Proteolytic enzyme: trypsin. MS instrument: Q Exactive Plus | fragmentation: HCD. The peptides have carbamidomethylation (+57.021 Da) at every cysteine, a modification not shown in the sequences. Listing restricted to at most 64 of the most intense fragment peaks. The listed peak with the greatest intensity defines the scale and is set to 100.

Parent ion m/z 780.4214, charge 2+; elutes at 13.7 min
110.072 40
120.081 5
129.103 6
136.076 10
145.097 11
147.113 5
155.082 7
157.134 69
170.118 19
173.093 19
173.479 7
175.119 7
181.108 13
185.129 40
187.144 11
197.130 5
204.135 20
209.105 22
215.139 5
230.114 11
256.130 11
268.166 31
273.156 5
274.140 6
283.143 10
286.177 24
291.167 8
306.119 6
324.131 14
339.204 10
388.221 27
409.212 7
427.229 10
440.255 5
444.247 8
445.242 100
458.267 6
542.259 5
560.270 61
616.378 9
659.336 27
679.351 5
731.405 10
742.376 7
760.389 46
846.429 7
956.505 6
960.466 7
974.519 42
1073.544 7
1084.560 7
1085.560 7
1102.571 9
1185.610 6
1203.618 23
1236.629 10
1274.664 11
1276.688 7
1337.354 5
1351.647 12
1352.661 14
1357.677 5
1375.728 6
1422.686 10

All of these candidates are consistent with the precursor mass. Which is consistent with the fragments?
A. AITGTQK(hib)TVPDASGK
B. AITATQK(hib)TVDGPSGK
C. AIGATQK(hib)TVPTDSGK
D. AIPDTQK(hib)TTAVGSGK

B: AITATQK(hib)TVDGPSGK. Per candidate, the matched b and y ions number 8 for A, 16 for B, 5 for C and 5 for D.

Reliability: 90%
Annotation:
129.10  y1-H2O
145.10  int(TA-CO)
147.11  y1
155.08  int(GP)
157.13  a2
173.09  int(TA)
185.13  b2
187.14  int(IT-CO)
197.13  int(IT-H2O)
204.14  y2
215.14  int(IT)
230.11  int(TQ)
268.17  b3-H2O
273.16  y3-H2O
274.14  y3-NH3
286.18  b3
291.17  y3
339.20  b4-H2O
388.22  y4
427.23  y5-H2O
440.26  b5-H2O
444.25  int(TQK(hib))
445.24  y5
458.27  b5
542.26  y6-H2O
560.27  y6
659.34  y7
679.35  y13-H2O++
742.38  y8-H2O
760.39  y8
956.51  y9-H2O
974.52  y9
1084.56  y10-H2O
1085.56  y10-NH3
1102.57  y10
1185.61  y11-H2O
1203.62  y11
1274.66  y12
1375.73  y13